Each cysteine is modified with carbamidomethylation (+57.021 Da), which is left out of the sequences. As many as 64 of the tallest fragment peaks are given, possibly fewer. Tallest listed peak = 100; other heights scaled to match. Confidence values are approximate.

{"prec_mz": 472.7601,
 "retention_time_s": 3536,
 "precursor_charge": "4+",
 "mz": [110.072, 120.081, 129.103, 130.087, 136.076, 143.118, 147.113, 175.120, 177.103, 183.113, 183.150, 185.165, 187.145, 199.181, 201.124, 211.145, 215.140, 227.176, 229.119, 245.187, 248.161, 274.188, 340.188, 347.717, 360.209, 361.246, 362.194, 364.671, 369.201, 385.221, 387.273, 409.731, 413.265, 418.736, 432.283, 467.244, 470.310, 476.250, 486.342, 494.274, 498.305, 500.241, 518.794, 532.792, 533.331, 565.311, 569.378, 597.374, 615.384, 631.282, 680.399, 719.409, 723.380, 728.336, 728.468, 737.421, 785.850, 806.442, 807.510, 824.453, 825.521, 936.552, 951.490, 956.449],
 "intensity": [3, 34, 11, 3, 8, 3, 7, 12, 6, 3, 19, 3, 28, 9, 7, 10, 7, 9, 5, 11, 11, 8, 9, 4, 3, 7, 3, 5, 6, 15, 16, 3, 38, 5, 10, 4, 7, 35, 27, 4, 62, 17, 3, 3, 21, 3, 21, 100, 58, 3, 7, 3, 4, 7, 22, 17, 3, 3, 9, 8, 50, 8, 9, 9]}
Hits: {"DKHLAGTLDLSGFTALTK": 0.99}
Molecular formula: C84H138N22O27
Calculated mass: 1887.0102 Da
Cleavages seen: 13 of 17
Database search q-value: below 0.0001
Interpreted peaks: b9^2 476.250, immonium F 120.081, y5 533.331, y7 737.421, y1-H2O 129.103, y2 248.161, y4 432.283, b9 951.490, y8 824.453, y6 680.399, y1 147.113, y3 361.246, b8^2 418.736, b9-H2O^2 467.244, b4 494.274, b7 723.380, b8-H2O^2 409.731, b5 565.311, b10^2 532.792, y1-NH3 130.087, b7^2 362.194, y8-H2O 806.442, y7-H2O 719.409, immonium H 110.072, y7-H2O^2 360.209

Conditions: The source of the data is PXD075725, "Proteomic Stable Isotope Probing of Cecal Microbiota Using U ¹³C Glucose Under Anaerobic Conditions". Sample details: organism: mouse cecal microbiota; treatment: 100% U-13C glucose labelling; medium: deoxygenated M9 medium with 0.3 g/L sodium thioglycolate; setting: anaerobic incubation. Proteolytic enzyme: trypsin. MS2 spectra: HCD, acquired on Orbitrap Fusion Lumos.